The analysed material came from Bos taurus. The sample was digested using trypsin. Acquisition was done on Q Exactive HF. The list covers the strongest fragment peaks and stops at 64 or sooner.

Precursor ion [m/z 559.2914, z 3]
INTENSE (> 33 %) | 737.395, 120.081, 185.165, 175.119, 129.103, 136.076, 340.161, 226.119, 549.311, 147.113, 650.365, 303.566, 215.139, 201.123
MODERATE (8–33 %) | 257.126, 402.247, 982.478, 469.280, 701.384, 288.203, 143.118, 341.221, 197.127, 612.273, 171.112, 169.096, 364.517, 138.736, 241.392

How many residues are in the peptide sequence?
The peptide has 14 residues.

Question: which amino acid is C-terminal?
Residue: arginine (R).

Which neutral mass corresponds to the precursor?
1674.852 Da, where the mass equals 3 times (m/z − 1.00728).

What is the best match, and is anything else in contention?
LVQQPQNMSTFINR
Confidence: firm, 99%

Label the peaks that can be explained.
120.081: immonium F, 175.119: y1, 185.165: a2, 226.119: int(QP), 257.126: int(QQ), 340.161: int(PQN), 341.221: b3, 402.247: y3, 469.280: b4, 549.311: y4, 650.365: y5, 737.395: y6, 982.478: y8

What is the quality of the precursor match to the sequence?
The error is +0.7 ppm, given a calculated m/z of 559.2910.

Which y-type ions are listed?
y1, y3, y4, y5, y6 and y8.

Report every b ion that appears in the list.
b3 and b4.